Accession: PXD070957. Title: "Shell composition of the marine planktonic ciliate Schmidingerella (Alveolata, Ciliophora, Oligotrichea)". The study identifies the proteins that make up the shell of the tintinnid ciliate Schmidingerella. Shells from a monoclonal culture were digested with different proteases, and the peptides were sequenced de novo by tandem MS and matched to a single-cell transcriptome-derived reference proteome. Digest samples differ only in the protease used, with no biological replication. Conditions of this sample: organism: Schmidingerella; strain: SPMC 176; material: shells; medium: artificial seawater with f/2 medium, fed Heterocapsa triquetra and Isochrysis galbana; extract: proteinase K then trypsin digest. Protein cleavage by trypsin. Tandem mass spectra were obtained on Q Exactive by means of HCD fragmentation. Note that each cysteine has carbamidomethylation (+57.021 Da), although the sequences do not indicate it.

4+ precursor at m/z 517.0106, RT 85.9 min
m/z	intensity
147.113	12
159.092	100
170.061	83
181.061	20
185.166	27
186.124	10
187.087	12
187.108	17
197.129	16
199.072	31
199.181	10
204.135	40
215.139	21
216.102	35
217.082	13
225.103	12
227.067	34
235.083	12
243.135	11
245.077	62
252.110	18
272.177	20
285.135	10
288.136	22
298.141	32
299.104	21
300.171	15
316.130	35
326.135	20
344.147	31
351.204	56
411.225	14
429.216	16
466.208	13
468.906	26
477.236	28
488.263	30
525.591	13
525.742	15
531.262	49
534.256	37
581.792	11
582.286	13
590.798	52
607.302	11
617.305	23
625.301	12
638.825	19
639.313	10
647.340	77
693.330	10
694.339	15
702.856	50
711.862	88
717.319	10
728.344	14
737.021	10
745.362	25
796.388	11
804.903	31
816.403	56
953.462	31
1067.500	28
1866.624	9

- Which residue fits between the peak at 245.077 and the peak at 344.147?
  gap=99.070; residue=valine (V); residue mass=99.068

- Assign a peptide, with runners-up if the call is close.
  EDVIWELLNHAQEHFGK
Assignment confidence: confident
Alternatives: -

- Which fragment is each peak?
  159.092 = W immonium; 711.862 = y12(2+); 647.340 = y11(2+); 245.077 = b2; 351.204 = y3; 816.403 = y7; 590.798 = y10(2+); 702.856 = y12-18(2+); 204.135 = y2; 534.256 = y9(2+); 316.130 = int WE; 227.067 = b2-18; 953.462 = y8; 344.147 = b3; 804.903 = y13(2+); 488.263 = y4; 477.236 = y8(2+); 1067.500 = y9; 745.362 = y6; 617.305 = y5; 288.136 = int WE-28; 215.139 = int EL-28; 326.135 = b3-18; 272.177 = int IW-28; 638.825 = y11-17(2+); 252.110 = int NH; 187.108 = y2-17; 429.216 = int IWE; 300.171 = int IW; 525.742 = y9-17(2+); 728.344 = y6-17; 582.286 = y10-17(2+); 217.082 = a2; 466.208 = int HAQE; 147.113 = y1; 625.301 = b5-18; 243.135 = int EL; 581.792 = y10-18(2+); 796.388 = y13-17(2+); 186.124 = y2-18; 285.135 = int HF

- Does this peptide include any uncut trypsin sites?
  It has none.

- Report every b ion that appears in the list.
  b2 and b3.

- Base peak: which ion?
  m/z 159.092 is labelled W immonium, which refers to the immonium ion of tryptophan.

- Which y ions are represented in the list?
  y1, y2, y3, y4, y5, y6, y7, y8, y9, y10, y11, y12 and y13.